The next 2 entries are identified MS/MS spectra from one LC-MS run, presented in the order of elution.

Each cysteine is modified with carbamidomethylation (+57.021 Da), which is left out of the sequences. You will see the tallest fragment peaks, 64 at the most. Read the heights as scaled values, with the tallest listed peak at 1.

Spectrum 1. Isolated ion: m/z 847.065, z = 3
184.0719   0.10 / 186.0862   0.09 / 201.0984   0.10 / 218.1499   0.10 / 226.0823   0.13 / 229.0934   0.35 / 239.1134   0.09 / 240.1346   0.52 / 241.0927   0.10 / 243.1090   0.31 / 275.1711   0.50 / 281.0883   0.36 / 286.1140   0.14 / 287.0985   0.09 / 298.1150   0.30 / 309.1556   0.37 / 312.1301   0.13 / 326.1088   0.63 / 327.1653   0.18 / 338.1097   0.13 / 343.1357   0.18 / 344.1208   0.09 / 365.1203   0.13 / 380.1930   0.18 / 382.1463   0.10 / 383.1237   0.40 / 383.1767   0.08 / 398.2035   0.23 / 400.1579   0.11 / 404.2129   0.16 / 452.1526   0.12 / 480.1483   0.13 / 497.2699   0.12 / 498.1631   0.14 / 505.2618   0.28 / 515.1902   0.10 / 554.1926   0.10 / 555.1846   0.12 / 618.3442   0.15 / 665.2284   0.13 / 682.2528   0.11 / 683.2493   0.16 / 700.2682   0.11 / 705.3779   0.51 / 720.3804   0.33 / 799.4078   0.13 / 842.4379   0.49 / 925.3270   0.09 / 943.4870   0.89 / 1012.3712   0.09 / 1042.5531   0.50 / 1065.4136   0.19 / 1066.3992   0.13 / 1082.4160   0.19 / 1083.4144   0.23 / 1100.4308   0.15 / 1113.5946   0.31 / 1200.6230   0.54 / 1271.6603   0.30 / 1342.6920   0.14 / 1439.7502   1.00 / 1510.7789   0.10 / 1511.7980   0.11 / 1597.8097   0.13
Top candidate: GGGGNGN(deam)GQNQSAPAASAVTHSITEGAK 0.85; else GGGGN(deam)GNGQNQSAPAASAVTHSITEGAK 0.10
Intensity explained: 76%
Observed mass: 2538.173 Da
Order taken from the database: G8-Q9, N10-Q11, A27-K28
Assigned peaks (best match): 1439.7502 -> y15, 943.4870 -> y9, 326.1088 -> b5-NH3, 1200.6230 -> y12, 240.1346 -> internal APA, 705.3779 -> y7, 1042.5531 -> y10, 275.1711 -> y3, 842.4379 -> y8, 229.0934 -> b4, 720.3804 -> y15^2+, 243.1090 -> internal QN, 1113.5946 -> y11, 1271.6603 -> y13, 505.2618 -> y5, 398.2035 -> internal PAASA, 1083.4144 -> b13-NH3, 1082.4160 -> b13-H2O, 327.1653 -> internal SAPA, 343.1357 -> b5, 404.2129 -> y4, 1100.4308 -> b13, 618.3442 -> y6, 1342.6920 -> y14, 498.1631 -> b7-NH3, 286.1140 -> internal GGGN, 799.4078 -> y17^2+, 1597.8097 -> y17, 497.2699 -> internal PAASAV, 555.1846 -> b8-NH3, 400.1579 -> b6, 700.2682 -> b9, 682.2528 -> b9-H2O, 554.1926 -> b8-H2O, 1510.7789 -> y16, 515.1902 -> b7, 201.0984 -> a4, 218.1499 -> y2, 382.1463 -> b6-H2O, 344.1208 -> internal GNGN(deam), 239.1134 -> internal TH, 186.0862 -> internal GQ, 1012.3712 -> b12-NH3, 287.0985 -> internal NGN(deam)

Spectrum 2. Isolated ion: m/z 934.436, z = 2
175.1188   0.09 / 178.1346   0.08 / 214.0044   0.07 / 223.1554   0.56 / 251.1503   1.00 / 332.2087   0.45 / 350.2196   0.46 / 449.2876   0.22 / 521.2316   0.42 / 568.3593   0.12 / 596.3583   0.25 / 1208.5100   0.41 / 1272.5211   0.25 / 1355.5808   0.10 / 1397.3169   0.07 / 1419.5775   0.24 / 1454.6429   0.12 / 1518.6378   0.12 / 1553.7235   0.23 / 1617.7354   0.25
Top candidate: HLVVFPM(ox)YTQN(deam)GSSDR 0.90
Intensity explained: 87%
Observed mass: 1866.857 Da
Order taken from the database: H1-L2, P6-N11, G12-D15
Assigned peaks: 251.1503 -> b2, 223.1554 -> a2, 350.2196 -> b3, 332.2087 -> b3-H2O, 521.2316 -> y5, 596.3583 -> b5, 1272.5211 -> y11, 1617.7354 -> y14, 1419.5775 -> y12, 1553.7235 -> y14-CH4SO, 449.2876 -> b4, 568.3593 -> a5, 1518.6378 -> y13, 1355.5808 -> y12-CH4SO, 175.1188 -> y1

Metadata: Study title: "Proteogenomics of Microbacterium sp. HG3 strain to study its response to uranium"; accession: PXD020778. The sample under study is from Microbacterium sp. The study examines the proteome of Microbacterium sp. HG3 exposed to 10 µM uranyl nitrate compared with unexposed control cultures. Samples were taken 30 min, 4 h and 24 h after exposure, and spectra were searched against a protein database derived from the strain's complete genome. Experimental condition: strain: HG3. Digestion protease: trypsin. MS instrument: Q Exactive HF.